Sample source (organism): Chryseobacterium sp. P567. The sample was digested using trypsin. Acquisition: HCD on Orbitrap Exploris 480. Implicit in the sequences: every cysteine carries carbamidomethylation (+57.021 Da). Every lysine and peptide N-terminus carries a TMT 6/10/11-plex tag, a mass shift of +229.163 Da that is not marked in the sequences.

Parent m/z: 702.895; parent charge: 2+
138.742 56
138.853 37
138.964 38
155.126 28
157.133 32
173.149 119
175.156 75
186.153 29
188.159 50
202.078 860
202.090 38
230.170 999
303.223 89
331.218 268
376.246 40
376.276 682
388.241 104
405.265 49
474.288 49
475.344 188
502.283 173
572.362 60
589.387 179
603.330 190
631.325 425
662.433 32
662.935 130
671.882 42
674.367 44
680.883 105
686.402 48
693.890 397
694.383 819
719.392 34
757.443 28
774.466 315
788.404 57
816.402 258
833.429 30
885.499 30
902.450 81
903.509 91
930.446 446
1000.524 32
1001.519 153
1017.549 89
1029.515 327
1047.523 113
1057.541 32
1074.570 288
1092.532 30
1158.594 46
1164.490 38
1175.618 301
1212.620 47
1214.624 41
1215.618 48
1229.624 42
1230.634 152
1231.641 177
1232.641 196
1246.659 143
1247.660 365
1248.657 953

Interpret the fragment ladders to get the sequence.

The neutral mass is 1403.775 Da for the 2+ precursor at m/z 702.895.

Start at 19.018 (water plus a proton) and follow the y series from the C-terminus:
y1 376.276: +357.258 = K(+229.16)
y2 475.344: +99.068 = V
y3 589.387: +114.043 = N
y5 774.466: +185.079 = possibly A + N, or G + Q (order not shown)
y6 903.509: +129.043 = E
y7 1017.549: +114.040 = N
y8 1074.570: +57.021 = G
Last y -> MH+ (whole peptide): 330.21 = T with the terminal +229.16

b-ion ladder, read starting at the N-terminus, from a single proton (1.007):
b1 331.218: +330.211 = T with the terminal +229.16
b2 388.241: +57.023 = G
b3 502.283: +114.042 = N
b4 631.325: +129.042 = E
b6 816.402: +185.077 = possibly A + N, or G + Q (order not shown)
b7 930.446: +114.044 = N
b8 1029.515: +99.069 = V
Last b -> MH+ - H2O (whole peptide): 357.26 = K(+229.16)

These steps get as far as TGNE(185.077 Da)NVK, leaving the gaps open.

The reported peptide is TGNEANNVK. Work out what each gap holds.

185.077 Da is AN, whose residues add up to 185.080.
Peptide mass: 1403.777 Da (calculated).

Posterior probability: 99%
Ion assignments: intact tag at 230.170; a1 at 303.223; b1 at 331.218; y1 at 376.276; b2 at 388.241; a3 at 474.288; y2 at 475.344; b3 at 502.283; y3-NH3 at 572.362; y3 at 589.387; a4 at 603.330; b4 at 631.325; y4-NH3 at 686.402; p-H2O++ at 693.890; p-NH3++ at 694.383; y5-NH3 at 757.443; y5 at 774.466; a6 at 788.404; b6 at 816.402; y6-H2O at 885.499; a7 at 902.450; y6 at 903.509; b7 at 930.446; y7-NH3 at 1000.524; a8 at 1001.519; y7 at 1017.549; b8 at 1029.515; y8-NH3 at 1057.541; y8 at 1074.570